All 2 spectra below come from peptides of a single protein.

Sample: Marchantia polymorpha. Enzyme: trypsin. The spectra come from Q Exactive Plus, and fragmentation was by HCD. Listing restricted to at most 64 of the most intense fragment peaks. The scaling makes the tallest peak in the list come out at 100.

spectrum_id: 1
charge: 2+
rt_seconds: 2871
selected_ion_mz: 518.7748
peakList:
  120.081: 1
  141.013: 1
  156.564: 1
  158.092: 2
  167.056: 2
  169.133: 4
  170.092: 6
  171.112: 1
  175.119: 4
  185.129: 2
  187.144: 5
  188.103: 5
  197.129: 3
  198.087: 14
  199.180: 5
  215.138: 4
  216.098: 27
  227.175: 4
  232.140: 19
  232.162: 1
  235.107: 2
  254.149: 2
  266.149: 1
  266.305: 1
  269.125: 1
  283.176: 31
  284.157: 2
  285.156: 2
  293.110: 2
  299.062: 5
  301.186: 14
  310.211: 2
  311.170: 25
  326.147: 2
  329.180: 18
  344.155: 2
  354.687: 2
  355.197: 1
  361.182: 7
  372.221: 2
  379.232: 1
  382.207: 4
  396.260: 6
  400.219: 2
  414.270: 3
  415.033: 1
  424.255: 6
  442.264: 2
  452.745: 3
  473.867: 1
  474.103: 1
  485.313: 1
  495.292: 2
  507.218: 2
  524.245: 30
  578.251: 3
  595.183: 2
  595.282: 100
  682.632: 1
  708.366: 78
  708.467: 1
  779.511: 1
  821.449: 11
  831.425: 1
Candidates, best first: {"GGTLIAYEGR": "99%"}
Identified fragments: {"158.09": "y1-NH3", "175.12": "y1", "185.13": "internal-IA", "187.14": "internal-TL-CO", "188.10": "a3", "197.13": "internal-TL-H2O", "198.09": "b3-H2O", "199.18": "internal-LI-CO", "215.14": "internal-TL", "216.10": "b3", "227.18": "internal-LI", "232.14": "y2", "235.11": "internal-AY", "293.11": "internal-YE", "301.19": "a4", "311.17": "b4-H2O", "329.18": "b4", "344.16": "y3-NH3", "354.69": "y6²⁺", "361.18": "y3", "414.27": "a5", "424.26": "b5-H2O", "442.26": "b5", "452.75": "y8-H2O²⁺", "495.29": "b6-H2O", "507.22": "y4-NH3", "524.25": "y4", "578.25": "y5-NH3", "595.28": "y5", "708.37": "y6", "821.45": "y7"}

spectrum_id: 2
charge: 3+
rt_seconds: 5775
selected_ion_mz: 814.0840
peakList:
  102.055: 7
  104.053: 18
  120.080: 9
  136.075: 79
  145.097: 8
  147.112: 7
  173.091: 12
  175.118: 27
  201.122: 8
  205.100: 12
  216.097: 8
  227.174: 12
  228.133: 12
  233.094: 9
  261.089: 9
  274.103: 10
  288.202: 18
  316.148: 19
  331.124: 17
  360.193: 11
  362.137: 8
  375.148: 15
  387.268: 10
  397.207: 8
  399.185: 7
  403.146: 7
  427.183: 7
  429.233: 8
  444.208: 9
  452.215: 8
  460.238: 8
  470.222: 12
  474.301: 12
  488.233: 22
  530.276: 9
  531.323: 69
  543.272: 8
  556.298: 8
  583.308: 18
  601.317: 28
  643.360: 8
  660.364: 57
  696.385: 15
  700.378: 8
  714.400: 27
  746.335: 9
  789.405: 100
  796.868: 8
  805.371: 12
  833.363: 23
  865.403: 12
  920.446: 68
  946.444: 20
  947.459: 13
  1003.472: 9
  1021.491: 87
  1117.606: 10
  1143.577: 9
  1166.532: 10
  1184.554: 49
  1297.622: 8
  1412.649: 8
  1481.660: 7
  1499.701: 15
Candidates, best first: {"ATSDLLLVQSDLYTMEEGSVLR": "99%"}
Identified fragments: {"102.06": "imm. E", "104.05": "imm. M", "136.08": "imm. Y", "145.10": "a2", "173.09": "b2", "175.12": "y1", "205.10": "internal-TM-CO", "216.10": "internal-QS", "227.17": "internal-LL", "228.13": "internal-VQ", "233.09": "internal-TM", "261.09": "internal-ME", "274.10": "internal-EGS", "288.20": "y2", "316.15": "internal-SDL", "331.12": "internal-QSD", "362.14": "internal-TME", "375.15": "b4", "387.27": "y3", "403.15": "internal-EEGS", "429.23": "internal-SDLL", "444.21": "internal-QSDL", "452.22": "y8-NH3²⁺", "460.24": "a5", "470.22": "b5-H2O", "474.30": "y4", "488.23": "b5", "531.32": "y5", "583.31": "b6-H2O", "601.32": "b6", "660.36": "y6", "696.39": "b7-H2O", "714.40": "b7", "789.41": "y7", "805.37": "y14-H2O²⁺", "920.45": "y8", "1021.49": "y9", "1143.58": "b11", "1184.55": "y10", "1499.70": "y13"}

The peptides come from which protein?
UTP--glucose-1-phosphate uridylyltransferase (AXG93_267s1180, A0A176VMI2).

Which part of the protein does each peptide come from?
GGTLIAYEGR (262-271), ATSDLLLVQSDLYTMEEGSVLR (366-387).

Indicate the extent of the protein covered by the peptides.
In residues: 32 of 476, or 7%.